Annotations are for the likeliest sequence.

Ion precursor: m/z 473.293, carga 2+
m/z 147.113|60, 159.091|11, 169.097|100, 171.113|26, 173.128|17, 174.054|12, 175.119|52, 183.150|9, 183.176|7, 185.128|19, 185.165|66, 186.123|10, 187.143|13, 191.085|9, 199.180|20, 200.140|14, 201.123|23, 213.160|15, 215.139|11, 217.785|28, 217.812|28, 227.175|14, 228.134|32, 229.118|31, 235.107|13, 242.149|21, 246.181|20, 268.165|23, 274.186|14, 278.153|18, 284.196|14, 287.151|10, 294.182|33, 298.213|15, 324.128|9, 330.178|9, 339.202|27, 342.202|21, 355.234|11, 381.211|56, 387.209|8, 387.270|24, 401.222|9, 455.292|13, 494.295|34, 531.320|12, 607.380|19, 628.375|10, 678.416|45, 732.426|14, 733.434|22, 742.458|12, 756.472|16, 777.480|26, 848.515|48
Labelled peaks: y1 +K 147.11 | y2 +F 294.18 | y3 +S 381.21 | y4 +L 494.30 | y5 +I 607.38 | y6 +A 678.42 | y7 +V 777.48 | y8 +A 848.52 | b2 +PA 169.10 | b3 +V 268.17 | b4 +A 339.20 | internal-AVA 242.15 | internal-VAI 284.20 | internal-AIL 298.21 | internal-AVAI 355.23
Sequences that fit:
#1 PAVAILSFK, near certain
Modifications: none
Chemical formula: C46H76N10O11
Monoisotopic mass: 944.5695 Da
Matched intensity: 43%
Bonds covered: 8 of 8
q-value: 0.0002
Species: Homo sapiens
Precursor neutral mass: 944.571 Da
Residues the ladder does not order: none

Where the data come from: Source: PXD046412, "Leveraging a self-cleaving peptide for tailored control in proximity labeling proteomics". The biological material was derived from Homo sapiens. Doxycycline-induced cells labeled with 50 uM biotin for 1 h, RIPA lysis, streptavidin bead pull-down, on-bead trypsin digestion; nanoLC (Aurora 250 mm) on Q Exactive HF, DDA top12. Recorded for this sample: material: cells; extract: streptavidin pull-down of biotinylated proteins. The peptides result from digestion with trypsin. Mass spectrometer: Q Exactive HF. The peak lists were processed by MaxQuant, which moves fragments of known charge to their 1+ m/z.